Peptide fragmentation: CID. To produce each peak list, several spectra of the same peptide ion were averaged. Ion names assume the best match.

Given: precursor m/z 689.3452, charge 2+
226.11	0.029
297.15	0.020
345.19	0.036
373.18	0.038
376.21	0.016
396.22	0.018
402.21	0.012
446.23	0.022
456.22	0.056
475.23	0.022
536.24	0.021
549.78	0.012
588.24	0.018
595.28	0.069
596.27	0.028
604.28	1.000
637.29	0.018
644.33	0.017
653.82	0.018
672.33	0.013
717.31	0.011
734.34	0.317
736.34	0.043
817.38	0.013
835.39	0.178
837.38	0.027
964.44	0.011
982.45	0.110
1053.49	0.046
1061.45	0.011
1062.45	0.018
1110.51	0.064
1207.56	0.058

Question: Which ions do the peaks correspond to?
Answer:
| m/z | ion |
|---|---|
| 376.21 | y3 |
| 536.24 | y4 |
| 637.29 | y5 |
| 734.34 | y6 |
| 835.39 | y7 |
| 982.45 | y8 |
| 1053.49 | y9 |
| 1110.51 | y10 |
| 1207.56 | y11 |
| 604.28 | y11^2 |
| 653.82 | y12^2 |
| 396.22 | b5 |
| 644.33 | b7 |
| 717.31 | y6-NH3 |
| 817.38 | y7-H2O |
| 964.44 | y8-H2O |
| 595.28 | y11-H2O^2 |
| 226.11 | internal PGA |
| 373.18 | internal PGAF |
| 588.24 | internal PTC(+57.02)TQ |

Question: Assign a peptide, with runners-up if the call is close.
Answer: AVPGAFTPTC(+57.02)TQK (99%)

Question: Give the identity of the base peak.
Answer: The m/z 604.28 peak is y11^2, meaning the last 11 residues (PGAFTPTCTQK), charge 2+.

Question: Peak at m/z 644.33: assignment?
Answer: The ion at m/z 644.33 is b7, corresponding to the first 7 residues (AVPGAFT), charge 1+.

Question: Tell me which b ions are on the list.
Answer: b5 and b7.